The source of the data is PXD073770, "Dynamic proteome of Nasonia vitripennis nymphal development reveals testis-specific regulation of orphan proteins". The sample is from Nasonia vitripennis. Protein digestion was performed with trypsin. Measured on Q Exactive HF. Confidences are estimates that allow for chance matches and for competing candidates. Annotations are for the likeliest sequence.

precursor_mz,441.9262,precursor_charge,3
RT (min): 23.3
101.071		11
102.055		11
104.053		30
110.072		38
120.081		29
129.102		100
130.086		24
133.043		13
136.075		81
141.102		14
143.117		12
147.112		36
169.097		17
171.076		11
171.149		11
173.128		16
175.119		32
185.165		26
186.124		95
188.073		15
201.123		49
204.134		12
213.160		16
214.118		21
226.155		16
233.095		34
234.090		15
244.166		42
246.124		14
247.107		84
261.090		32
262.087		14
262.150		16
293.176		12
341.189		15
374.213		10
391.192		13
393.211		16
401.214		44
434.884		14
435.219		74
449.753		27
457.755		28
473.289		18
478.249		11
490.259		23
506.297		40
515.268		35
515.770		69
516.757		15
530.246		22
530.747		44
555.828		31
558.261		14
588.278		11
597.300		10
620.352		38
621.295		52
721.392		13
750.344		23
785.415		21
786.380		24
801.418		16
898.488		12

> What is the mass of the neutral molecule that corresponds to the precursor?
1322.757 Da, found by subtracting 1.00728 from the m/z and multiplying the difference by 3.

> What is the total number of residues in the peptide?
12 residues long.

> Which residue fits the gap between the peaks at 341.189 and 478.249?
Observed 137.060, residue mass 137.059, matched to histidine (H).

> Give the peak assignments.
129.102 -> y(1)-H2O, 186.124 -> a(2), 506.297 -> y(9) 2+, 110.072 -> immonium H, 147.112 -> y(1), 555.828 -> y(10) 2+, 449.753 -> y(8) 2+, 130.086 -> y(1)-NH3, 214.118 -> b(2), 785.415 -> y(7), 393.211 -> y(7) 2+, 341.189 -> y(3), 204.134 -> y(2), 478.249 -> y(4)

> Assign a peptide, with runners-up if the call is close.
NVVLLGHLHHGK (prob. 0.99)

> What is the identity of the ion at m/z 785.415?
The peak at m/z 785.415 is y(7): the last 7 residues (GHLHHGK), charge 1+.